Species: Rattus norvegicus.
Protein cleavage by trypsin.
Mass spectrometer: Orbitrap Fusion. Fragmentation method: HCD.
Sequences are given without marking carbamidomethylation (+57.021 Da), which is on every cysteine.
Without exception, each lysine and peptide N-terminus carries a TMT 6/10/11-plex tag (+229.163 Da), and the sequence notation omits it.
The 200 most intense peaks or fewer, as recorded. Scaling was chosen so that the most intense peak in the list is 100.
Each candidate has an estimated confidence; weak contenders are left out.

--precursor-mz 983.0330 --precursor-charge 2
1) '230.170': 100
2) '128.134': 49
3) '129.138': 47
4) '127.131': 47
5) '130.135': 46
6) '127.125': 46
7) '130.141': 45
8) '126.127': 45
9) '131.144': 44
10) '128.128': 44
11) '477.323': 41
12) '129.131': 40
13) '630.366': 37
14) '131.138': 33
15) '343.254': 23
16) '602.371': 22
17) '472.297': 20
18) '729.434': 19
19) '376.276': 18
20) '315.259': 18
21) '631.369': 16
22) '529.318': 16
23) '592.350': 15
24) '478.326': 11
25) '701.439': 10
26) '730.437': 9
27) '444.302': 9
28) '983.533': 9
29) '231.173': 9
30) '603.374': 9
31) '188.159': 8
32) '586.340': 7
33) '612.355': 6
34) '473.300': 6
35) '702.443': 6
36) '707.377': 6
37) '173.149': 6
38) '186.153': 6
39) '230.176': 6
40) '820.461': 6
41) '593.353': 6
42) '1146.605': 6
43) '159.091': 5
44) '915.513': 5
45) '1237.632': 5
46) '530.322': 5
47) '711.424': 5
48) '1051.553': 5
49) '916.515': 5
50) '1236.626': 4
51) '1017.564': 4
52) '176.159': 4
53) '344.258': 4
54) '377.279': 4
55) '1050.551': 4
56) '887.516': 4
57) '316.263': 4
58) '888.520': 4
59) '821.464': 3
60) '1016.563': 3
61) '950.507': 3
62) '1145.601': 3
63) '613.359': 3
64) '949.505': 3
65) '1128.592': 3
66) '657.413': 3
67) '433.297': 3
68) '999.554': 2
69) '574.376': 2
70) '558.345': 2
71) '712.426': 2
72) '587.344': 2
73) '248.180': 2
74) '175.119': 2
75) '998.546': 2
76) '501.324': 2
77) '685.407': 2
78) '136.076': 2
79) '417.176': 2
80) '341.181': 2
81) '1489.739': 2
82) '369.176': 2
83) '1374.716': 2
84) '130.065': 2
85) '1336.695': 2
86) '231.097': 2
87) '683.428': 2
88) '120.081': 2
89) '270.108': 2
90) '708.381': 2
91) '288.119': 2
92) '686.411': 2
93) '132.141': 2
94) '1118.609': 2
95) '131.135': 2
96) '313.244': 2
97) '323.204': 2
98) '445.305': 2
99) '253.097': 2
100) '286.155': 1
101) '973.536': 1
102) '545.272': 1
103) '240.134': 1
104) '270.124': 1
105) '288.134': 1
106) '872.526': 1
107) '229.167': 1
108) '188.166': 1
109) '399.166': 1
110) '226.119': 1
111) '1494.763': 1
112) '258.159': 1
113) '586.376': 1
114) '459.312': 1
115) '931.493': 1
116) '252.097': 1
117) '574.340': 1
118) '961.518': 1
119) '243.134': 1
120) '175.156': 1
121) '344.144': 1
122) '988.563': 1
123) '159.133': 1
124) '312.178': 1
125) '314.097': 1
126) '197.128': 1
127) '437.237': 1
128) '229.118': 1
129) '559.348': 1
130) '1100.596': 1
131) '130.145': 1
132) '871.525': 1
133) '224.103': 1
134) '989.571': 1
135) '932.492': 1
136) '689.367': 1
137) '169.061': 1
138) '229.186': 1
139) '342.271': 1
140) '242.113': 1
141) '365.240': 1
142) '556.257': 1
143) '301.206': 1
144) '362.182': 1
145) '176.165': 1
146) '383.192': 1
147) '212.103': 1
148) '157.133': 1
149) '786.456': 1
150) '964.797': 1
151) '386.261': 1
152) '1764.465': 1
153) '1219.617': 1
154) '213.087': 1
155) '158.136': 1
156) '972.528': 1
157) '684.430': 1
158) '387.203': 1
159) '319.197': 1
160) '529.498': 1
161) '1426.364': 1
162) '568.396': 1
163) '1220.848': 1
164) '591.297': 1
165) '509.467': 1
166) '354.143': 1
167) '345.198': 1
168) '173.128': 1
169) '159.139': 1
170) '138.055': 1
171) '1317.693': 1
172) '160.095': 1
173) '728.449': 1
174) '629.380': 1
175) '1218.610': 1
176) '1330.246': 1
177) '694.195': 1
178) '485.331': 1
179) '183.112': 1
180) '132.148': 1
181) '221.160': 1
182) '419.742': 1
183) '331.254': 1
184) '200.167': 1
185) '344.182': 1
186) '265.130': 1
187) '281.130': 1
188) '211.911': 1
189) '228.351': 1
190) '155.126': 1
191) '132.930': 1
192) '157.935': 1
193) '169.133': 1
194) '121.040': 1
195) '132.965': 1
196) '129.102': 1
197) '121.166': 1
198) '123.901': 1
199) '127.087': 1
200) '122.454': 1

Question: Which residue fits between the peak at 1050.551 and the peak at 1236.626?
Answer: Observed difference: 186.075. Matching residue: tryptophan (W). Residue mass: 186.079.

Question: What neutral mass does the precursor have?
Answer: The value is 1964.051 Da, the product of (m/z − 1.00728) and 2.

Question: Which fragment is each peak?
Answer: 376.276 y1 +K, 477.323 y2 +T, 592.350 y3 +D, 707.377 y4 +D, 820.461 y5 +I, 949.505 y6 +E, 1050.551 y7 +T, 1236.626 y8 +W, 343.254 b1 +L, 472.297 b2 +E, 529.318 b3 +G, 630.366 b4 +T, 729.434 b5 +V, 915.513 b6 +W, 1016.563 b7 +T, 1145.601 b8 +E, 459.312 y2-H2O, 574.340 y3-H2O, 689.367 y4-H2O, 931.493 y6-H2O, 1218.610 y8-H2O, 1317.693 y9-H2O, 612.355 b4-H2O, 711.424 b5-H2O, 998.546 b7-H2O, 315.259 a1, 444.302 a2, 501.324 a3, 602.371 a4, 701.439 a5, 887.516 a6, 988.563 a7, 213.087 int TE-H2O, 229.118 int ID, 231.097 int TE, 243.134 int EI, 258.159 int VW-CO, 270.108 int EGT-H2O, 270.124 int WT-H2O, 286.155 int VW, 288.119 int EGT, 288.134 int WT, 344.144 int IDD, 344.182 int TEI, 387.203 int TVW, 399.166 int WTE-H2O, 417.176 int WTE, 159.091 W immonium, 230.170 cleaved tag, 126.127 reporter, 127.125 reporter, 127.131 reporter, 128.128 reporter, 128.134 reporter, 129.131 reporter, 129.138 reporter, 130.135 reporter, 130.141 reporter, 130.145 reporter, 131.135 reporter, 131.138 reporter, 131.144 reporter, 132.141 reporter+i, 132.148 reporter+i, 160.095 W immonium+i, 231.173 cleaved tag+i, 316.263 a1+i, 344.258 b1+i, 377.279 y1+i, 445.305 a2+i, 473.300 b2+i, 478.326 y2+i, 530.322 b3+i, 593.353 y3+i, 603.374 a4+i, 613.359 b4-H2O+i, 631.369 b4+i, 702.443 a5+i, 708.381 y4+i, 712.426 b5-H2O+i, 730.437 b5+i, 821.464 y5+i, 888.520 a6+i, 916.515 b6+i, 932.492 y6-H2O+i, 950.507 y6+i, 989.571 a7+i, 999.554 b7-H2O+i, 1051.553 y7+i, 1219.617 y8-H2O+i, 1237.632 y8+i

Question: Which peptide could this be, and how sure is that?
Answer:
- LEGTVWTEIDDTK	secure, 99%